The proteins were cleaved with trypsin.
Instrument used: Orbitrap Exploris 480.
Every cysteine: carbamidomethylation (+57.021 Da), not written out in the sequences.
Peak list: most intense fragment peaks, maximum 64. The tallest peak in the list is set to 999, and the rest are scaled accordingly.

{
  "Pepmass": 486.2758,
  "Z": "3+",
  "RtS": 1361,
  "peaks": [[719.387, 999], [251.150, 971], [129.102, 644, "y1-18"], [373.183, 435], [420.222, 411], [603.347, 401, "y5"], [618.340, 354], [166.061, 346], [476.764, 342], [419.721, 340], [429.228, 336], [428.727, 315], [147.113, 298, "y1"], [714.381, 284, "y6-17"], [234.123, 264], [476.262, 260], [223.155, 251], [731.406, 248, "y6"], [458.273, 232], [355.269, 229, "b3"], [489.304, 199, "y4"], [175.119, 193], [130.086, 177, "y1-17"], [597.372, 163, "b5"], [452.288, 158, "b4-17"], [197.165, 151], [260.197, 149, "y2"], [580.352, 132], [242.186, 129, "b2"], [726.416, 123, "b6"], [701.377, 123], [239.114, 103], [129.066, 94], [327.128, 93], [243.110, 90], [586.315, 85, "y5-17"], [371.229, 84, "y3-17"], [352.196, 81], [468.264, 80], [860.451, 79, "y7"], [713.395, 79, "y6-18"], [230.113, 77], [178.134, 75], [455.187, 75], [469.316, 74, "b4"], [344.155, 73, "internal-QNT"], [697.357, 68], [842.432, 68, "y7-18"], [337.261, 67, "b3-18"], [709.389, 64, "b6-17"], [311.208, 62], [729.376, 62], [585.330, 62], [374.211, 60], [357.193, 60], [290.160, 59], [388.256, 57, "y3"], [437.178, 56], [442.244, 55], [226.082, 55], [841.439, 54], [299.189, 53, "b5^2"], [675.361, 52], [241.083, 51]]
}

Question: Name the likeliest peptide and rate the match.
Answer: KLLNQEQNTQIK
Probability correct: 99%

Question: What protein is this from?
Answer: Vitellogenin domain-containing protein (pum2, A0A8C4GTF6), residues 546 to 557.

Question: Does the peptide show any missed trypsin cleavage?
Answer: The count is 1, after K1.